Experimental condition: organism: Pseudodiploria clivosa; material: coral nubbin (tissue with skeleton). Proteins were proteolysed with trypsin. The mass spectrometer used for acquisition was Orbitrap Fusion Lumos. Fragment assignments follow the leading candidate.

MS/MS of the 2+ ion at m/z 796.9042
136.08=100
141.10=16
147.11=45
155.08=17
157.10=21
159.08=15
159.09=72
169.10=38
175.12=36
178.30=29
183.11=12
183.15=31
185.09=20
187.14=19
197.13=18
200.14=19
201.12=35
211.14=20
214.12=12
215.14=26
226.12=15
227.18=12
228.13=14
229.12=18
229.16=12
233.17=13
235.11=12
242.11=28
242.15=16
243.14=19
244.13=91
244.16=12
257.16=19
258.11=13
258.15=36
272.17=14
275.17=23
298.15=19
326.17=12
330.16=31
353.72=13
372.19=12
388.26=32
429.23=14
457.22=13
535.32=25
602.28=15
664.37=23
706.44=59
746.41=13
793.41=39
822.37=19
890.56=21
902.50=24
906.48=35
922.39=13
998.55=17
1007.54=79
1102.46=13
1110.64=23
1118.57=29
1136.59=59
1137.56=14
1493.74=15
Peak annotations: 147.11 y1 +K, 275.17 y2 +Q, 388.26 y3 +L, 535.32 y4 +F, 664.37 y5 +E, 793.41 y6 +E, 1007.54 y8 +TL, 1136.59 y9 +E, 1493.74 y13, 157.10 b2 +VG, 214.12 b3 +G, 457.22 b5 +GW, 257.16 y2-H2O, 258.15 y2-NH3, 1118.57 y9-H2O, 429.23 a5, 159.09 immonium W
Candidate: VGGGWETLEEFLQK
Match confidence: 0.99
Lower-ranked matches: n/a
Mods: none
Intensity explained: 34%
Observed mass: 1591.794 Da